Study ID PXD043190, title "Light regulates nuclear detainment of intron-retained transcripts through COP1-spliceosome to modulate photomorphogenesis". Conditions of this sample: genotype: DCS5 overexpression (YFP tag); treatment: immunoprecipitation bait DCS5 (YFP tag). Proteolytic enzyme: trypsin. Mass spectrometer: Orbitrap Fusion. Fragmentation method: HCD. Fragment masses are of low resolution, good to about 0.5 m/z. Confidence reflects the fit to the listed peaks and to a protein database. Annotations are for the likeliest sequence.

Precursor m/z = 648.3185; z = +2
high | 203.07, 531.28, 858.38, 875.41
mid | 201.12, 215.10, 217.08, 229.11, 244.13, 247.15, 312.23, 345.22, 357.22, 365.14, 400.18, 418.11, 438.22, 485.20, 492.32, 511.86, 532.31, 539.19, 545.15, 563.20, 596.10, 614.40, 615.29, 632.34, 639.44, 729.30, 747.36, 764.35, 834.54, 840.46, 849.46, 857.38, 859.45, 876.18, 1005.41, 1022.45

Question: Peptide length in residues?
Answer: Residues: 12.

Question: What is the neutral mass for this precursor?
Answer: By the relation M = (m/z − 1.00728) × 2, M is 1294.622 Da.

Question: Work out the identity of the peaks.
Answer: 418.11 b4; 531.28 b5; 632.34 b6; 747.36 b7; 875.41 b8; 1022.45 b9; 400.18 b4-H2O; 614.40 b6-H2O; 615.29 b6-NH3; 729.30 b7-H2O; 857.38 b8-H2O; 858.38 b8-NH3; 1005.41 b9-NH3; 203.07 b2 or y2; 639.44 precursor-H2O^2

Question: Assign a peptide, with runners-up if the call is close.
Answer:
- MATNLTDQFAAL 99%

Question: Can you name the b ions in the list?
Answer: b4, b5, b6, b7, b8 and b9.